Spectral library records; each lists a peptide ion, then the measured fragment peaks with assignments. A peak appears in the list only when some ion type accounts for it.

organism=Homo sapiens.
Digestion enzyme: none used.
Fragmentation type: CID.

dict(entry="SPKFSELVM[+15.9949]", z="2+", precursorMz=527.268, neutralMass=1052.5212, mz=np.array([166.053, 265.121, 378.205, 444.744, 460.255, 495.270, 507.248, 547.286, 676.328, 741.348, 771.399, 789.414, 869.445, 870.469, 888.482]), relInt=np.array([21, 15, 5, 4, 1, 3, 2, 4, 7, 3, 1, 24, 1, 3, 100]), annotation=["y_1", "y_2", "y_3", "b_8²⁺", "b_4", "precursor-CH4SO²⁺", "y_4", "b_5", "b_6", "y_6", "b_7-H2O", "b_7", "y_7", "b_8-H2O", "b_8"])
Probability correct: 99%

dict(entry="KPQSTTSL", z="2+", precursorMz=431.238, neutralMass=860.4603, mz=np.array([132.102, 201.123, 219.134, 226.155, 354.214, 356.684, 365.690, 508.260, 542.290, 625.329, 636.320, 643.341, 712.365, 715.365, 730.373]), relInt=np.array([17, 6, 38, 16, 14, 12, 7, 10, 11, 7, 12, 76, 14, 8, 100]), annotation=["y_1", "y_2-H2O", "y_2", "b_2", "b_3", "b_7-H2O²⁺", "b_7²⁺", "y_5", "b_5", "b_6-H2O", "y_6", "b_6", "b_7-H2O", "y_7-H2O", "b_7"])
Probability correct: 99%